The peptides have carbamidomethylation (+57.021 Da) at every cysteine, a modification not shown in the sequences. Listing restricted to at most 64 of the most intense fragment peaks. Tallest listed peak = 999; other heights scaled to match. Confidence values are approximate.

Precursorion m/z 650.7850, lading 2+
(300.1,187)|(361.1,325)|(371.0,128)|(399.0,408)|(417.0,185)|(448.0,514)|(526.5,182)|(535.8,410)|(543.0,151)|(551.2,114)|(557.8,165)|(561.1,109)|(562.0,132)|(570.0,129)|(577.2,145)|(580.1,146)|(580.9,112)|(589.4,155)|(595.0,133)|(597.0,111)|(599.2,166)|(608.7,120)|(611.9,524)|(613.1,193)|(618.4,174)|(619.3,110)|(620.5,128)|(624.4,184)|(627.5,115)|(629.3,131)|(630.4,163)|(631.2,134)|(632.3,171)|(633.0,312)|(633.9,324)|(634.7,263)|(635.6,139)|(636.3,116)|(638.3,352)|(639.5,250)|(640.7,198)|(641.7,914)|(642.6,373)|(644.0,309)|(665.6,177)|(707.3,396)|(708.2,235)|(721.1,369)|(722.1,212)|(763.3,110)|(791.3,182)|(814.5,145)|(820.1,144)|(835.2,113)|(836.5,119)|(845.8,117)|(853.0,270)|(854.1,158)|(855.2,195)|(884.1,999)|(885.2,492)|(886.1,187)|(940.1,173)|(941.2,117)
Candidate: DDSVYCLSWR
Est. probability: 99%
Next best: none
Monoisotopic mass: 1299.5554 Da | Precursor mass error: +0.0 ppm | Explained intensity: 37% | Bond coverage: 6 of 9 | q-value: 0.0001 | Observed mass: 1299.555 Da | Stretches of unproven order: S3-V4, W9-R10
Peaks accounted for: 884.1 y_6, 641.7 p-H2O^2, 448.0 y_3, 885.2 y_6 13C, 535.8 y_8^2, 399.0 b_4-H2O, 721.1 y_5, 361.1 y_2 or y_5^2, 722.1 y_5 13C, 417.0 b_4, 940.1 b_8, 562.0 b_5-H2O, 941.2 b_8 13C, 835.2 b_7-H2O, 561.1 y_4

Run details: The protein sample was treated with trypsin for digestion. MS/MS fragmentation: CID. Expect fragment mass errors of up to 0.5 m/z.